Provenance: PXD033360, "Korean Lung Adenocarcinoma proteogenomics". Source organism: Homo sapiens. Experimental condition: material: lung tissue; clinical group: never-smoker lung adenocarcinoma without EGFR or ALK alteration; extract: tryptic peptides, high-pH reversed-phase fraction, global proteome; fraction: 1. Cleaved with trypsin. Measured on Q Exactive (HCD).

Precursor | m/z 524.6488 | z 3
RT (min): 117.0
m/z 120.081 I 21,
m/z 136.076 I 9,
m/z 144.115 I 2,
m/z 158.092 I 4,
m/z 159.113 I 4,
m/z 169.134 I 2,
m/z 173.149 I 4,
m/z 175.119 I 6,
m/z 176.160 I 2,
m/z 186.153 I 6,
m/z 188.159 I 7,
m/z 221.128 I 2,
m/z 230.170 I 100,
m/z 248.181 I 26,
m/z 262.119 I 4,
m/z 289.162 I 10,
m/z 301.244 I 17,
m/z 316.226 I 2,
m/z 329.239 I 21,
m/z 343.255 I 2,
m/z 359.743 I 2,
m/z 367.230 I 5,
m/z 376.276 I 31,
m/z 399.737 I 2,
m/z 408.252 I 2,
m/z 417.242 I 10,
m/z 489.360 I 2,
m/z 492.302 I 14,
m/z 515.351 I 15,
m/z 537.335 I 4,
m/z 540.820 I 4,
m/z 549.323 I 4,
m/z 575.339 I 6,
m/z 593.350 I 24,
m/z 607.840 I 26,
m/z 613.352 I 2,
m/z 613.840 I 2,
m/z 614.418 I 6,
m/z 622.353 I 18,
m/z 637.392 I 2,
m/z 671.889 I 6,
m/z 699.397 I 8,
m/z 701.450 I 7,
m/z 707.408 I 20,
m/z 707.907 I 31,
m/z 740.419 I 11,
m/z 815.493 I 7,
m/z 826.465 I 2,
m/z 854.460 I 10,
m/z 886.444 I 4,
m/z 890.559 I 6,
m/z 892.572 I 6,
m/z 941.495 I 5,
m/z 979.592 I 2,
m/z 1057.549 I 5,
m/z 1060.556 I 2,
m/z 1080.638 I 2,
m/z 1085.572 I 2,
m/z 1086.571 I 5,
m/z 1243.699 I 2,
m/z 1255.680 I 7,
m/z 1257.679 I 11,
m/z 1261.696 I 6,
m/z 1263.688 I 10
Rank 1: (tmt)-VYTFNSVRK(tmt)
Estimated confidence: 0.99
Runners-up: none found
Modifications: a TMT 6/10/11-plex tag on the N-terminus and a TMT 6/10/11-plex tag on K9
Precursor error: +0.5 ppm
Explained intensity: 57%
Backbone bonds with an ion: 7 of 8
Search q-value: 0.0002
Neutral mass: 1570.925 Da
Fragment ions: 120.081 (immonium F) | 136.076 (immonium Y) | 230.170 (intact tag) | 301.244 (a1) | 316.226 (y3++) | 329.239 (b1) | 359.743 (y4++) | 376.276 (y1) | 408.252 (y5-NH3++) | 492.302 (b2) | 515.351 (y2-NH3) | 540.820 (y7++) | 575.339 (b3-H2O) | 593.350 (b3) | 613.352 (y8-H2O++) | 613.840 (y8-NH3++) | 614.418 (y3-NH3) | 622.353 (y8++) | 701.450 (y4-NH3) | 740.419 (b4) | 815.493 (y5-NH3) | 826.465 (a5) | 854.460 (b5) | 941.495 (b6) | 979.592 (y6) | 1080.638 (y7) | 1243.699 (y8)